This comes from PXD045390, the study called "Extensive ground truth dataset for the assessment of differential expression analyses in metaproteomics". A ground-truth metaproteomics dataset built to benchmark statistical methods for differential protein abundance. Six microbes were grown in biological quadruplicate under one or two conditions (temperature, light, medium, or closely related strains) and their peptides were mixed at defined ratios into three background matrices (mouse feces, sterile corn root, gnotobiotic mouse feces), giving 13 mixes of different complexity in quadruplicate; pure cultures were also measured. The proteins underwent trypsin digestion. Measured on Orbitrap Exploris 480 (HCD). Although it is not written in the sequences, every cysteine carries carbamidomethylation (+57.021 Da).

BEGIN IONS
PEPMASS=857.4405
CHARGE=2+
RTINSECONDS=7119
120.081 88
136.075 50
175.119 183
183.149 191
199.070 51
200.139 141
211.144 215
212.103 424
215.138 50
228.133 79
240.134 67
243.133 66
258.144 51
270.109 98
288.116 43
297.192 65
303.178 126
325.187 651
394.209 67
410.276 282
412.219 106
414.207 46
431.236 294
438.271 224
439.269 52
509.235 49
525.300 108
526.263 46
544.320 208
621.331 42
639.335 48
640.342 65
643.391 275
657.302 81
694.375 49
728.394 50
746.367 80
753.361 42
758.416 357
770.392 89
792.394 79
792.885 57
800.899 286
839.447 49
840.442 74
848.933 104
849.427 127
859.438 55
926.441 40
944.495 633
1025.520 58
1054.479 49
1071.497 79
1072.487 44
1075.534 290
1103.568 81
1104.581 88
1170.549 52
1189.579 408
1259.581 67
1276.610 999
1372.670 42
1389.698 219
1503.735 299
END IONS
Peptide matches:
  LPNISNMWDVIQQR	0.50
  LPNLSNMWDVIQQR	0.50
Mass alone cannot separate the I and L versions.
Matched peaks, assuming the first: 1276.610 [y10] | 325.187 [b3] | 944.495 [y7] | 212.103 [internal-PN] | 1189.579 [y9] | 758.416 [y6] | 1503.735 [y12] | 431.236 [y3] | 1075.534 [y8] | 800.899 [y13²⁺] | 410.276 [a4] | 643.391 [y5] | 438.271 [b4] | 1389.698 [y11] | 211.144 [b2] | 544.320 [y4] | 183.149 [a2] | 175.119 [y1] | 200.139 [internal-NI-CO] | 849.427 [prec-NH3²⁺ M+1] | 303.178 [y2] | 525.300 [b5] | 412.219 [internal-PNIS] | 848.933 [prec-NH3²⁺] | 770.392 [b7] | 657.302 [internal-PNISNM] | 228.133 [internal-NI] | 1071.497 [b9] | 1259.581 [y10-NH3] | 297.192 [a3] | 414.207 [y3-NH3] | 526.263 [internal-PNISN] | 1372.670 [y11-NH3] | 753.361 [b7-NH3] | 621.331 [b6-H2O]